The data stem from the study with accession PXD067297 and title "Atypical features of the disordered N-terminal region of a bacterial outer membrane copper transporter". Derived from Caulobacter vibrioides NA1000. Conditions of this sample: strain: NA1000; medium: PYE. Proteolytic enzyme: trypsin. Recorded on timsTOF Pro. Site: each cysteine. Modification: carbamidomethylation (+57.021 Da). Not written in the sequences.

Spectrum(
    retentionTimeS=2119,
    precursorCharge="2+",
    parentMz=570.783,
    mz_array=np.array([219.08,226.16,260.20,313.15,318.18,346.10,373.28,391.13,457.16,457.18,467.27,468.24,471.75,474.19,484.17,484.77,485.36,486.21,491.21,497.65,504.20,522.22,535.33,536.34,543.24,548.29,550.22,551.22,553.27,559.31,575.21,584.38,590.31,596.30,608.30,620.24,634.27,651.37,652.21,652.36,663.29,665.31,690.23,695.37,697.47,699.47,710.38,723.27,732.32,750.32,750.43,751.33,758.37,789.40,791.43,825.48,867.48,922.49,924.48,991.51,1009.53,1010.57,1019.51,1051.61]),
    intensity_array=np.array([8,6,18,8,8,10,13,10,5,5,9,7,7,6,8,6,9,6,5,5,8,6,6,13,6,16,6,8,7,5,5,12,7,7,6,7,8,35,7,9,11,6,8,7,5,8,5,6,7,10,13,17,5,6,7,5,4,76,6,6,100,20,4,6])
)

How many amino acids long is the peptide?
Number of residues: 10.

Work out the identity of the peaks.
219.08 b2
260.20 y2
373.28 y3
391.13 b4
536.34 y4
651.37 y5
750.43 y6
922.49 y8
991.51 y9-H2O
1009.53 y9

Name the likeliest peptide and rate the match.
MSGDVDYLLK
Match confidence: 0.99
Runners-up: nothing close

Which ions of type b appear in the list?
b2 and b4.

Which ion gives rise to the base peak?
The ion y9 accounts for m/z 1009.53: the last 9 residues (SGDVDYLLK), charge 1+.

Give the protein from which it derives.
AsnC-family transcriptional regulator (CCNA_00432, A0A0H3C5E2), residues 110 to 119.